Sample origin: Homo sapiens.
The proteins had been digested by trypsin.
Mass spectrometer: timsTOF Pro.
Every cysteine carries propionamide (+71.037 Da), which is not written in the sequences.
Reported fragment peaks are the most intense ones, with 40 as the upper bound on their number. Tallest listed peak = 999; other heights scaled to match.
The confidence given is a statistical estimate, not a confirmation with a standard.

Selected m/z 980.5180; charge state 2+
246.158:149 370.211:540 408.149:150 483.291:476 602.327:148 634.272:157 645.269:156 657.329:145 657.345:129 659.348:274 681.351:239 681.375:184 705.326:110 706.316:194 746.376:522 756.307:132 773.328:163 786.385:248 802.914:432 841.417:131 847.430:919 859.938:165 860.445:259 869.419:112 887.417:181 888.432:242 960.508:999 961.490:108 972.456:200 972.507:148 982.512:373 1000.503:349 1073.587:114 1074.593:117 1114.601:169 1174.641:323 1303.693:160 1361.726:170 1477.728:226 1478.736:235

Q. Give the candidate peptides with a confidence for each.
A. IQQICETILTSGENLAR
Certainty: very strong

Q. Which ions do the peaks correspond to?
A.
- y2, 246.158
- b3, 370.211
- b4, 483.291
- y5, 602.327
- b5, 657.345
- y6, 659.348
- y7, 746.376
- b6, 786.385
- y8, 847.430
- y15++, 859.938
- y15++ isotope, 860.445
- b7-H2O, 869.419
- b7, 887.417
- y9, 960.508
- b8-H2O, 982.512
- b8, 1000.503
- y10, 1073.587
- y10 isotope, 1074.593
- y11, 1174.641
- y12, 1303.693
- y13, 1477.728
- y13 isotope, 1478.736

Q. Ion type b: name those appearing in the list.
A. b3, b4, b5, b6, b7 and b8.

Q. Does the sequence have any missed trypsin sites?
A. None were missed.

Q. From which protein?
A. Glutathione S-transferase LANCL1 (LANCL1, O43813), residues 179 to 195.

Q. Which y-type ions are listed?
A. y2, y5, y6, y7, y8, y9, y10, y11, y12, y13 and y15.